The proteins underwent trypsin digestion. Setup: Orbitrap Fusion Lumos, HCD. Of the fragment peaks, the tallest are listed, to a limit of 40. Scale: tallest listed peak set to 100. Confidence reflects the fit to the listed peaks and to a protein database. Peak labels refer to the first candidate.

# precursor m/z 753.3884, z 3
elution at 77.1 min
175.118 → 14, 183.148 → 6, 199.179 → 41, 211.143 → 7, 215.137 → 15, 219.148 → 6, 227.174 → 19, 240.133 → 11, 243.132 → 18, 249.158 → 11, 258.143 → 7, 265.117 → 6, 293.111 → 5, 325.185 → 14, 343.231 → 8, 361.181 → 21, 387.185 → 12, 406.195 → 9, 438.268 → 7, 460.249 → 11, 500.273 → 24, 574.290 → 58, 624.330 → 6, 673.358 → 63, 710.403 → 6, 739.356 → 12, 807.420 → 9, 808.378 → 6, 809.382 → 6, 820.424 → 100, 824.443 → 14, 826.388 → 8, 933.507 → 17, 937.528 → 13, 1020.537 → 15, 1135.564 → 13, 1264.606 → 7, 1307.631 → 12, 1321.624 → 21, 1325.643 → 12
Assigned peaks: y_1 +R (175.118), y_3 +GE (361.181), y_4 +V (460.249), y_5 +N (574.290), y_6 +V (673.358), y_7 +F (820.424), y_8 +L (933.507), y_9 +S (1020.537), y_10 +D (1135.564), y_11 +E (1264.606), y_12 +G (1321.624), b_3 +LSG (258.143), b_5 +LE (500.273), b_7 +PL (710.403), b_8 +N (824.443), b_9 +I (937.528), b_13 (1325.643), b_3-H2O (240.133), b_8-NH3 (807.420), b_13-H2O (1307.631), PL-CO internal (183.148), PL internal (211.143), LE-CO internal (215.137), LE internal (243.132), PLN internal (325.185), SGLE internal (387.185), PLNI internal (438.268), PLNIGE internal (624.330)
Top candidate: LSGLEPLNIGEDSLFVNVGER, probability 99%
Modifications: none; Molecular formula: C99H160N26O34; Monoisotopic mass: 2257.1590 Da; Precursor error: -6.9 ppm; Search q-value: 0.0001; Order not shown by the fragments: L1-G3, L4-E5, P6-L7, G19-E20